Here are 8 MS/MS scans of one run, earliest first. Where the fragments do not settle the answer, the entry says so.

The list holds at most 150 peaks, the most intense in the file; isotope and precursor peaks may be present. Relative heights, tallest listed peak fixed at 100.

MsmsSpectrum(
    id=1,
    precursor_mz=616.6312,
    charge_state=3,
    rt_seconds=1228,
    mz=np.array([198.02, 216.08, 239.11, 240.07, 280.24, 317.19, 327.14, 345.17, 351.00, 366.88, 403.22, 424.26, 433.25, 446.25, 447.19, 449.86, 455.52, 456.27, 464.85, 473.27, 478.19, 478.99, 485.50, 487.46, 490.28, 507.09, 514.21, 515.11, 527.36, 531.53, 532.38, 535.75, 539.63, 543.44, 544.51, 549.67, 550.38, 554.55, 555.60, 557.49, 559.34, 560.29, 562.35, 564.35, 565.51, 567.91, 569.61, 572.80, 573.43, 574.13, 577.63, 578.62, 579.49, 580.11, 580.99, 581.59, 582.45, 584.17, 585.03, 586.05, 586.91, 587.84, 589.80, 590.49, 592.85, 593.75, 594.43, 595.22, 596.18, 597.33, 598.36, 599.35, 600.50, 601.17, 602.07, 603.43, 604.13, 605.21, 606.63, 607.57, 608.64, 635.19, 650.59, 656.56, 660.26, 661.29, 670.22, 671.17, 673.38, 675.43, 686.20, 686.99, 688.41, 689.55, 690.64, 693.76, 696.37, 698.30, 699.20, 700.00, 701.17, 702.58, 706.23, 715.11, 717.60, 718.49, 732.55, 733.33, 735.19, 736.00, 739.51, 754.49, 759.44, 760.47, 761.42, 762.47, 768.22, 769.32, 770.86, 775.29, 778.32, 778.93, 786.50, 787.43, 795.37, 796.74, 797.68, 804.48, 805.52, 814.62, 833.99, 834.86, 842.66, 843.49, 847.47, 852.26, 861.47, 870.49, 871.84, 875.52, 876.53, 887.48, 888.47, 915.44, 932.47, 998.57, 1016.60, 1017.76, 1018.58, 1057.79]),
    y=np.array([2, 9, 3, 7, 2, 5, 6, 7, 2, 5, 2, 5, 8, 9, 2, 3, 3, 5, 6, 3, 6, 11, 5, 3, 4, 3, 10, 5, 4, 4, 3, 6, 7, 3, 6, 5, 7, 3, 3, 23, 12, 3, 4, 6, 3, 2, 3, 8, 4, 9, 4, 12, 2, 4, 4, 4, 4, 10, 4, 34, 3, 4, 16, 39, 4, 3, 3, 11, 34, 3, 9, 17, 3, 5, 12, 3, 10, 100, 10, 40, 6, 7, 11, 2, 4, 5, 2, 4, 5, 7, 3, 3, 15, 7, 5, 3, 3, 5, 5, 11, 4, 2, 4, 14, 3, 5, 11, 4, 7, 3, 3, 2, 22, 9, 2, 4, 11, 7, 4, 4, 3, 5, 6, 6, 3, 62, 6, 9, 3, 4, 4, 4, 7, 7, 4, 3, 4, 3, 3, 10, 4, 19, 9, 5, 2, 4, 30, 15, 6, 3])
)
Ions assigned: y4 433.25; y5 562.35; y6 675.43; y7 804.48; y8 875.52; y10 2+ 586.05; y11 2+ 650.59; y12 2+ 715.11; y13 2+ 796.74; y14 3+ 574.13; y7 13C 805.52; y8 13C 876.53
Interpretation: QKYEETH[+57.0215]AELEASQK - tentative, 50% / QKYEETHAE[+57.0215]LEASQK - doubtful, 15% / other - doubtful, 35%

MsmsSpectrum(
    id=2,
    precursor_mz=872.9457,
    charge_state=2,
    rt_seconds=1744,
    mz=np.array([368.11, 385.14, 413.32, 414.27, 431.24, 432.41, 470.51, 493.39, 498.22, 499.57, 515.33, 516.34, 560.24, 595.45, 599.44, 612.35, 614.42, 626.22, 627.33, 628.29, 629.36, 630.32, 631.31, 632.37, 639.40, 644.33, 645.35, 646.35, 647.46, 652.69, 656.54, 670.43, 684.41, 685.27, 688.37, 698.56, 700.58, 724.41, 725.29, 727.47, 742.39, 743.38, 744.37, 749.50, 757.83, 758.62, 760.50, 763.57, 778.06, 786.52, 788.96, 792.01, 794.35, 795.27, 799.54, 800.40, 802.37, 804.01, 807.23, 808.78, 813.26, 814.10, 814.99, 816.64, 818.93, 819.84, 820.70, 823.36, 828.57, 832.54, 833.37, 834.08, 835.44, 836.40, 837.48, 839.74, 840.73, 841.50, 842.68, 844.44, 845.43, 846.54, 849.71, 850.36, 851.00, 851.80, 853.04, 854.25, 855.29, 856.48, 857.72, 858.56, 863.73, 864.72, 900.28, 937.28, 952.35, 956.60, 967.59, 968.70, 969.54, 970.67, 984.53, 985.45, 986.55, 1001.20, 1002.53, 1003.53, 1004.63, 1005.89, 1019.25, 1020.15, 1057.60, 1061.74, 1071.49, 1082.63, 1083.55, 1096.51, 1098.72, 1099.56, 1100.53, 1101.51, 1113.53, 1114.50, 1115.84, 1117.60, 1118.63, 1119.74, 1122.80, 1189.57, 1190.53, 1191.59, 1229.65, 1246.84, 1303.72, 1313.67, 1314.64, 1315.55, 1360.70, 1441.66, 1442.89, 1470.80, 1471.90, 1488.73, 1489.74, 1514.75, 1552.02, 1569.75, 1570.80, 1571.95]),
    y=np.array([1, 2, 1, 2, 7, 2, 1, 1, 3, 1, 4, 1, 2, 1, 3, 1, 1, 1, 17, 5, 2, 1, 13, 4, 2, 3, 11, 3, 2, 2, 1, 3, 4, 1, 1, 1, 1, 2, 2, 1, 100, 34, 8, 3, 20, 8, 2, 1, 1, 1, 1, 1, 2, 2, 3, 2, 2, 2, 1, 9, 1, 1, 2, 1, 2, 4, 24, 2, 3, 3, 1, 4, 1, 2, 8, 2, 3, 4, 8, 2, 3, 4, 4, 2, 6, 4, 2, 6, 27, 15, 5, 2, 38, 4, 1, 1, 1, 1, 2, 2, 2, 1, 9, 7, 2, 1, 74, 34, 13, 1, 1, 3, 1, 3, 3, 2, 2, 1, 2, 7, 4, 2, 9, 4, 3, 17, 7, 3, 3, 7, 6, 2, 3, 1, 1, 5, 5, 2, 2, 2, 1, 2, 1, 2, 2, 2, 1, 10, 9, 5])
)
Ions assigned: y3 431.24; b4 498.22; b5 627.33; b6 684.41; b9 1098.72; y10-H2O 1229.65; a5 599.44; p-H2O 2+ 863.73; y3 13C 432.41; b5 13C 628.29; b6 13C 685.27
Interpretation: VRELEGE[+57.0215]VESEQKR - doubtful, 35% / other - leaning, 65%

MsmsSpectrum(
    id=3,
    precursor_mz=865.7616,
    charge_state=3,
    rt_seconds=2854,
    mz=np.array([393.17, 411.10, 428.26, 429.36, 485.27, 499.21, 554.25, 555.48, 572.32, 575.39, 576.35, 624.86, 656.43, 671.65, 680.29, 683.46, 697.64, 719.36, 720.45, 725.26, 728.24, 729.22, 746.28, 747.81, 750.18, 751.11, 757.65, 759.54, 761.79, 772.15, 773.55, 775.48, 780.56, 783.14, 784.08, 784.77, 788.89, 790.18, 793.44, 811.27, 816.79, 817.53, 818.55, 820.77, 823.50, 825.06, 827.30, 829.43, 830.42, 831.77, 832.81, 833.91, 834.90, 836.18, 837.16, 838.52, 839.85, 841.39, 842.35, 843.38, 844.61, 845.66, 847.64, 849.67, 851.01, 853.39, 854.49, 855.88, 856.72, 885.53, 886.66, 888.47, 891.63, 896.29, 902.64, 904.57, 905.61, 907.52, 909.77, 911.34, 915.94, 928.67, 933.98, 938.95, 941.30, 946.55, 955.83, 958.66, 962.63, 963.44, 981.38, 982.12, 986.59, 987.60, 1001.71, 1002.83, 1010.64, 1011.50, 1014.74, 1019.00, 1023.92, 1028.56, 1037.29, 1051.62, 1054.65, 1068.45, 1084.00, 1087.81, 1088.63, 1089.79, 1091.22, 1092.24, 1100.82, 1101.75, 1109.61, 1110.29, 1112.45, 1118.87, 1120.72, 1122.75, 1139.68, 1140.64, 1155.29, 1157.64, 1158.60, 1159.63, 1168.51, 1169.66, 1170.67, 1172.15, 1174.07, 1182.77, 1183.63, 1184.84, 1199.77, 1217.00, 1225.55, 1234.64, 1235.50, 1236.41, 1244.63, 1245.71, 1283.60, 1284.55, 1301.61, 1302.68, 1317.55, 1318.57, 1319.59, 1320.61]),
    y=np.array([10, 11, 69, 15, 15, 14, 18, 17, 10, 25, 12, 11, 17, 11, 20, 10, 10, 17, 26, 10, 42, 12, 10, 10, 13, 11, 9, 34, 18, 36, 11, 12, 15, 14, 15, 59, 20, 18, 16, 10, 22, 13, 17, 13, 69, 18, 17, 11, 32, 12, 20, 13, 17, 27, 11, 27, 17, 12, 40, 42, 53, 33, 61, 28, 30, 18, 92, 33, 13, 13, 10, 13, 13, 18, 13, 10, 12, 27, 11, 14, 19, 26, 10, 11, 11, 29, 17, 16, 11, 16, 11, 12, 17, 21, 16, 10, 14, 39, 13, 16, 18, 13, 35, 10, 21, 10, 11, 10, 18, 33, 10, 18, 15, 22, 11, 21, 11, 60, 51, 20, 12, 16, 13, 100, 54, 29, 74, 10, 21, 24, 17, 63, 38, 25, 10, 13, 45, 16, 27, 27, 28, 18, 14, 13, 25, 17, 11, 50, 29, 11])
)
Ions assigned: y5 575.39; y7 775.48; y8 888.47; y14 2+ 780.56; y19 2+ 1120.72; b7 907.52; b11 2+ 683.46; b14 2+ 854.49; b16 2+ 946.55; b18 2+ 1054.65; b19 2+ 1118.87; b20 2+ 1168.51; b21 2+ 1225.55; y5 13C 576.35
Interpretation: KVQH[+57.0215]ELDEAEERADIAESQVNK - doubtful, 25% / KVQHELD[+57.0215]EAEERADIAESQVNK - doubtful, 15% / K[+57.0215]VQHELDEAEERADIAESQVNK - doubtful, 10% / KVQHE[+57.0215]LDEAEERADIAESQVNK - doubtful, 10% / other - tentative, 40%

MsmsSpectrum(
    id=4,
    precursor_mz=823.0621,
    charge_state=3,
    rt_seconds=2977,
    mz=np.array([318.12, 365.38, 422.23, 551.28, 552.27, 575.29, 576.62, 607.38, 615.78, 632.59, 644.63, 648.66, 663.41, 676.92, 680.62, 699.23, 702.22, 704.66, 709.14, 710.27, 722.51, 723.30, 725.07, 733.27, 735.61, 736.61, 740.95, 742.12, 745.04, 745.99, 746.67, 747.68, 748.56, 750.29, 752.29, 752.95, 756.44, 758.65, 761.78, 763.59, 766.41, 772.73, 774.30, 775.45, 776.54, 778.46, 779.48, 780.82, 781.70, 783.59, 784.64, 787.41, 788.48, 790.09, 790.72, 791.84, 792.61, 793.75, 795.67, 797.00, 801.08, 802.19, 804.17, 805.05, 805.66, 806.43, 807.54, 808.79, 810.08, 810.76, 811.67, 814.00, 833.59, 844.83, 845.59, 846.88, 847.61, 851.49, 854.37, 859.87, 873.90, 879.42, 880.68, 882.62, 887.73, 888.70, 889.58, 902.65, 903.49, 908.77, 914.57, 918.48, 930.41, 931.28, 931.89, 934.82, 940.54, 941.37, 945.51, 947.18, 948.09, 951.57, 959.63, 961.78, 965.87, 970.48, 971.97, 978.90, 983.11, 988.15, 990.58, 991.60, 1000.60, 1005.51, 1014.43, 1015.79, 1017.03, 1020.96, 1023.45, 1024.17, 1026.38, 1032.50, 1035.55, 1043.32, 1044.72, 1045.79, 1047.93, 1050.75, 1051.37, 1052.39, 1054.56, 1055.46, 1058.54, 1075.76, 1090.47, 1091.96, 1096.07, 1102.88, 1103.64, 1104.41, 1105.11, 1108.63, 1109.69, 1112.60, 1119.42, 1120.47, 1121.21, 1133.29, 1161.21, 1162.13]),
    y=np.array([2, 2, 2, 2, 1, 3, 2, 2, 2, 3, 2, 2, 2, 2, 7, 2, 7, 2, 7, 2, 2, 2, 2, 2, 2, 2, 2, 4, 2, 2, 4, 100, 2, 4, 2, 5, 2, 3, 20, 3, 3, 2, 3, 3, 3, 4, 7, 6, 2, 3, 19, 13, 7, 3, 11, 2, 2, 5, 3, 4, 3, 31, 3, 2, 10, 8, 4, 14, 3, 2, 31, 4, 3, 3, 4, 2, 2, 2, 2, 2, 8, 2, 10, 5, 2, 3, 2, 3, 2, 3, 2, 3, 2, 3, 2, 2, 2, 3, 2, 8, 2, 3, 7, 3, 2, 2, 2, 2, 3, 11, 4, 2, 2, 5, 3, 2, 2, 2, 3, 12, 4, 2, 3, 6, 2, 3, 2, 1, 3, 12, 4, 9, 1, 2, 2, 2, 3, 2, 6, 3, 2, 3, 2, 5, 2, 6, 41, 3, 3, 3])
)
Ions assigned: y5 575.29; y18 2+ 1052.39; y19 3+ 747.68; b6 779.48; b9 1108.63; b13 2+ 790.72; b16 2+ 947.18
Interpretation: VQHELD[+57.0215]EAEERADIAESQVNK - doubtful, 20% / VQH[+57.0215]ELDEAEERADIAESQVNK - doubtful, 20% / [+57.0215]-VQHELDEAEERADIAESQVNK - doubtful, 10% / VQHE[+57.0215]LDEAEERADIAESQVNK - doubtful, 5% / other - tentative, 45%

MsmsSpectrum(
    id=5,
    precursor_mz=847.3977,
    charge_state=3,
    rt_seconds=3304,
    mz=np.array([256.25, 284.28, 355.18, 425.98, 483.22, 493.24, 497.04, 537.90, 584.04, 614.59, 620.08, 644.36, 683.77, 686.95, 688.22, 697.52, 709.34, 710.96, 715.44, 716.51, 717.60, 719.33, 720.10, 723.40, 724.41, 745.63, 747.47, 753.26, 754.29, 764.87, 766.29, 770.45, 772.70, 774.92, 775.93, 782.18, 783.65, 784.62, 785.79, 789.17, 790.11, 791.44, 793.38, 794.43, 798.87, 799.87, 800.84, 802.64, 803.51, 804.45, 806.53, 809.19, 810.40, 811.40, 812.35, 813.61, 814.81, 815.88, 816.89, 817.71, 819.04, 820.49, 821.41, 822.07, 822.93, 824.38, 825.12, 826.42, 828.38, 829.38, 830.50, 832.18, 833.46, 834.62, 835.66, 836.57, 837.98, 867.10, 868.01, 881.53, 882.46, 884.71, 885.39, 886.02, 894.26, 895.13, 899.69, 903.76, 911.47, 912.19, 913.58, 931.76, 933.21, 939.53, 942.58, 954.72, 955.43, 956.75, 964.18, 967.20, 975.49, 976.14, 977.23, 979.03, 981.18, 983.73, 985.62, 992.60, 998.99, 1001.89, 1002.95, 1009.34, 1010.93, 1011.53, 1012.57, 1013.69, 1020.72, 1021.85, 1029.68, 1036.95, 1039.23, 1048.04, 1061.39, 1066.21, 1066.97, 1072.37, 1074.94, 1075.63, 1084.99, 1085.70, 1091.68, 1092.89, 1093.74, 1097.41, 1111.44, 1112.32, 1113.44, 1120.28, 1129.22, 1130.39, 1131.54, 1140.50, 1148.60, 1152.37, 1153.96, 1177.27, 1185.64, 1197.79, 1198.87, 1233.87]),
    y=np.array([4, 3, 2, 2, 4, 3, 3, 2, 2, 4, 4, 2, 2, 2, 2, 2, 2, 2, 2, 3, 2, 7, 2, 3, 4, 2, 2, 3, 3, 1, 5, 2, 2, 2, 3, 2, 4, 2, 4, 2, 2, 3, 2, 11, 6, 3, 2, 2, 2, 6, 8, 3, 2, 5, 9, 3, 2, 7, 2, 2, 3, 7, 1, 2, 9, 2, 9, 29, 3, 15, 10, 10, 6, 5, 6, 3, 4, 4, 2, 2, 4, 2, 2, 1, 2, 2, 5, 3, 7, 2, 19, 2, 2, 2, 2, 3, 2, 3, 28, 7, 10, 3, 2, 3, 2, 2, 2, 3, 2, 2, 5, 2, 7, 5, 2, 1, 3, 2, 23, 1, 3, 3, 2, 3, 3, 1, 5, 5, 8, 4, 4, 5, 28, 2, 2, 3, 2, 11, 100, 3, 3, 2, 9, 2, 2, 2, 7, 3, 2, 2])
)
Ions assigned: y15 2+ 913.58; y16 2+ 964.18; y17 2+ 1029.68; y18 2+ 1093.74; y19 2+ 1129.22; b2 284.28; b3 355.18; b4 483.22; b6 715.44; y19-H2O 2+ 1120.28; b10-NH3 1148.60; a2 256.25
Interpretation: [+57.0215]-ILAQMTGTEYM[+15.9949]QDPDEEALRR - leaning, 80% / [+57.0215]-ILAQMTGTEYMQDP[+15.9949]DEEALRR - doubtful, 5% / other - doubtful, 15%

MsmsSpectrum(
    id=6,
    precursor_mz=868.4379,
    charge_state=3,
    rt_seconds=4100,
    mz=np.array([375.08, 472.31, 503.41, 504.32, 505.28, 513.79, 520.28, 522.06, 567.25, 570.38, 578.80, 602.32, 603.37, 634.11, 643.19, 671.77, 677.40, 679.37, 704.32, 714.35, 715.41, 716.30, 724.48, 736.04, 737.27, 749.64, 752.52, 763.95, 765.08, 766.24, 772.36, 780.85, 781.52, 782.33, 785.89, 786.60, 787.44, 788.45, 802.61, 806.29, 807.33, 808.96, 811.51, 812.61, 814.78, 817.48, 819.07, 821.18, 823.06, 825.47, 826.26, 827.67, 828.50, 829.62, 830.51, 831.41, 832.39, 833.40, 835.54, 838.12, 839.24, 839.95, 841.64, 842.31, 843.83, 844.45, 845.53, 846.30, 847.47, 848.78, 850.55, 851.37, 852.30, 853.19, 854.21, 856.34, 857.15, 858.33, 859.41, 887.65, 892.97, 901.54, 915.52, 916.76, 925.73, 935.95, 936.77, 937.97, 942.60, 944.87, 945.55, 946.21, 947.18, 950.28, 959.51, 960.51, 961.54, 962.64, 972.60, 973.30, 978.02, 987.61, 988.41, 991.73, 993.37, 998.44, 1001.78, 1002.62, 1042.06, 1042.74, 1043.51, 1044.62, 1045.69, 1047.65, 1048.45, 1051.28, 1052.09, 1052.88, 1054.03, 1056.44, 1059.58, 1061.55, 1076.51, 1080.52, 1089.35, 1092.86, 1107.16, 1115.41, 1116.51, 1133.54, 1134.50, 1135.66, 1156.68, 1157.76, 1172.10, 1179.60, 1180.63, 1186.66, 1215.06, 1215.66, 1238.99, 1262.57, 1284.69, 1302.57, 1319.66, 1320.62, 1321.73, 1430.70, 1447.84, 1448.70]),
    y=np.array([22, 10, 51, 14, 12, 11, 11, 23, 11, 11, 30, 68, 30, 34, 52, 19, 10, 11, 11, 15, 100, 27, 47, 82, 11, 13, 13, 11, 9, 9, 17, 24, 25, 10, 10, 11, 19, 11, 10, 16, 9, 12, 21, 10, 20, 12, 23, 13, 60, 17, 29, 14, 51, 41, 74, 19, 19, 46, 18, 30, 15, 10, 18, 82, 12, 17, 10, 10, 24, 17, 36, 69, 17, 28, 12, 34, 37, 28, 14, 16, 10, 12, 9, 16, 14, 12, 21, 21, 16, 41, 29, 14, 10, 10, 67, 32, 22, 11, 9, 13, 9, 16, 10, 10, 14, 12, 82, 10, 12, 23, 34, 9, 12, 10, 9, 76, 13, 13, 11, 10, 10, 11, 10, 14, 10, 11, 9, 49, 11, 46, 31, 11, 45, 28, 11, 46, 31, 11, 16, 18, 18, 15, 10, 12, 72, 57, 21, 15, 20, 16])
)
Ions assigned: y11 1043.51; y18 2+ 1001.78; b5 602.32; b10 2+ 643.19; b12 2+ 780.85; b13 2+ 830.51; b5 13C 603.37; y11 13C 1044.62
Interpretation: [+57.0215]-GTRDDEYDYLFKVVLIGDSGVGK - doubtful, 30% / other - leaning, 70%

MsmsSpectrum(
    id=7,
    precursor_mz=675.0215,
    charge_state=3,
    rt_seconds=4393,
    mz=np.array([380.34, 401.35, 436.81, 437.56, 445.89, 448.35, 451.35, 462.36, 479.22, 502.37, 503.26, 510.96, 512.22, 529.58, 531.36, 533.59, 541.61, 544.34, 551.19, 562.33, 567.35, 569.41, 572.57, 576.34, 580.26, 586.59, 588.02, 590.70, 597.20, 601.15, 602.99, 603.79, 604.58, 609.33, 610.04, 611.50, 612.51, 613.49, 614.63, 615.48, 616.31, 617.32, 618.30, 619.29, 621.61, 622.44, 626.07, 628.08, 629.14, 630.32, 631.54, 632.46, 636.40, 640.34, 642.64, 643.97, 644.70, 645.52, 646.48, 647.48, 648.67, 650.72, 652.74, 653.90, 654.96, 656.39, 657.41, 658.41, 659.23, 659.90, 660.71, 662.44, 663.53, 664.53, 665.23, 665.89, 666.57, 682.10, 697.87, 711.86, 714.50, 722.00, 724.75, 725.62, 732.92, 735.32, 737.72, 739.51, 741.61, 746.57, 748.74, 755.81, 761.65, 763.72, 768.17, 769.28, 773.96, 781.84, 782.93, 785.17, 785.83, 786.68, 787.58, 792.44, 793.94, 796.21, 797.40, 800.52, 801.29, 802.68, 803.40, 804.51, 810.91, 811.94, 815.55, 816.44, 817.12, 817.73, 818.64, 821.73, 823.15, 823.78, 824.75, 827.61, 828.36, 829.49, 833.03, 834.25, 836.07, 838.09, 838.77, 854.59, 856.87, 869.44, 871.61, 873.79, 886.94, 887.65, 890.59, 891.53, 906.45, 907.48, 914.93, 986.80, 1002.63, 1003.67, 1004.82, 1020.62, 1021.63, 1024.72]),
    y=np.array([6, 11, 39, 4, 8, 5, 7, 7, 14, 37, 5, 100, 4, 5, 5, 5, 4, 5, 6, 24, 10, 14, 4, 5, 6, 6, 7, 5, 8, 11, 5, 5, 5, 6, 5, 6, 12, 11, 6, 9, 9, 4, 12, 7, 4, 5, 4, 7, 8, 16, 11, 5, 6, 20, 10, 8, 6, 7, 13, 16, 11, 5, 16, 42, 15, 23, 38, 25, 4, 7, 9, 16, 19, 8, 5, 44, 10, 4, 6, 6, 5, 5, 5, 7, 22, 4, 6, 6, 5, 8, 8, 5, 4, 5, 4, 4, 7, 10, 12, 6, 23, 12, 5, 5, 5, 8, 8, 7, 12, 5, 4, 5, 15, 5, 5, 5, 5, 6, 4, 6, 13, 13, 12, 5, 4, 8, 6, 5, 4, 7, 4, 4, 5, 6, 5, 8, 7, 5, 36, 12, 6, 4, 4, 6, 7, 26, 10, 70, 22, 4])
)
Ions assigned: y9 1020.62; y9 2+ 510.96; y10 2+ 567.35; y12 2+ 646.48; y15 2+ 796.21; b8 890.59; b9 1003.67; b9 2+ 502.37; b11 2+ 615.48; b8 13C 891.53; b9 13C 1004.82; y9 13C 1021.63
Interpretation: YRILN[+0.9840]ASAIPEGQFIDSK - leaning, 80% / YR[+0.9840]ILNASAIPEGQFIDSK - doubtful, 10%

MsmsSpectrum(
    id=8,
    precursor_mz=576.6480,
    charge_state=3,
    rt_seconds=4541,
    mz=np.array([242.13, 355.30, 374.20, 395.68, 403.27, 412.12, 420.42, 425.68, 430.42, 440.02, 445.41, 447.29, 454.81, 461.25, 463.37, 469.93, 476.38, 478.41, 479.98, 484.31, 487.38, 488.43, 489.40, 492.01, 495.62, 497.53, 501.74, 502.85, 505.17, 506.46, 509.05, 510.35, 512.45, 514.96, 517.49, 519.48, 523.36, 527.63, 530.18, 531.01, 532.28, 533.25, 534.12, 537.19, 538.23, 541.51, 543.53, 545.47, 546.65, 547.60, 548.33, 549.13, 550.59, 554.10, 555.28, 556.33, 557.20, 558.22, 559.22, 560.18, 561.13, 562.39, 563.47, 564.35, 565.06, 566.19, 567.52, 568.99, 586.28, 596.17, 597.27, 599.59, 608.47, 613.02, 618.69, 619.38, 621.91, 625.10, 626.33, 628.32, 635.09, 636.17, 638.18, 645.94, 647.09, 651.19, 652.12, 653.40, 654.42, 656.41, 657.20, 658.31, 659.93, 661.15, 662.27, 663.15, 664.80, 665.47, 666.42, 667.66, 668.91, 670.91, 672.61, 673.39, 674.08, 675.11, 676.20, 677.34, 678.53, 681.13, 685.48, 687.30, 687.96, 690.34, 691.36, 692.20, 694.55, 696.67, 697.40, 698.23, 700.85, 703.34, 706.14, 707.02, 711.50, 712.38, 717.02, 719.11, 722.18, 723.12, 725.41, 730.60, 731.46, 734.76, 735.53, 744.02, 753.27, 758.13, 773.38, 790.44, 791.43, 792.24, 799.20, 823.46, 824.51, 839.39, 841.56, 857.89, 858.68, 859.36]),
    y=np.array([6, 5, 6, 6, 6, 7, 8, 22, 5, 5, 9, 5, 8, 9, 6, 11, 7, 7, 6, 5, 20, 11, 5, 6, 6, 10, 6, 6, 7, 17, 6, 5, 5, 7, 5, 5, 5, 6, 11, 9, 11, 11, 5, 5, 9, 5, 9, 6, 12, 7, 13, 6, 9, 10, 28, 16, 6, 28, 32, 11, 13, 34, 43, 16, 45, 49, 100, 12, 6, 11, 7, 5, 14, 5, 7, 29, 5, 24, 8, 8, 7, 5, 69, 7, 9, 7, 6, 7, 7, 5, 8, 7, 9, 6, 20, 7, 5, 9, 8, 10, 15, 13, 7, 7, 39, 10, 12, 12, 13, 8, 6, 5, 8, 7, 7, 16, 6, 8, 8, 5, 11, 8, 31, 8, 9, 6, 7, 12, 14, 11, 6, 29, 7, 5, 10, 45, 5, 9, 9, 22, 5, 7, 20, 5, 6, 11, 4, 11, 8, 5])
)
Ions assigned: y3 403.27; y4 532.28; y5 619.38; y6 790.44; y7 2+ 445.41; y9 2+ 566.19; y12 2+ 744.02; b2 242.13; b3 355.30; b4 484.31; b6 711.50; b7 839.39; b8 2+ 469.93; b9 2+ 555.28; y6 13C 791.43
Interpretation: IQLELNQVK[+43.0058]SEIDR - fairly confident, 85% / other - doubtful, 15%
Matched intensity: 14% | Bond coverage: 10 of 13 | Stretches of unproven order: I1-Q2, I12-R14

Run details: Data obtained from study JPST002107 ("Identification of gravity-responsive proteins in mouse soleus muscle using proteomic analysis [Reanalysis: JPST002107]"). Material from Mus musculus was analysed. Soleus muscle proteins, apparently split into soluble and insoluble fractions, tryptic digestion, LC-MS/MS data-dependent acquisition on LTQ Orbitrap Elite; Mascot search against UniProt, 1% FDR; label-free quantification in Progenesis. Sample details: strain: C57BL/6J; material: soleus muscle; treatment: hindlimb unloading. The proteins were cleaved with trypsin. The mass spectrometer used for acquisition was LTQ Orbitrap Elite. MS2 resolution: low (0.5 m/z tolerance).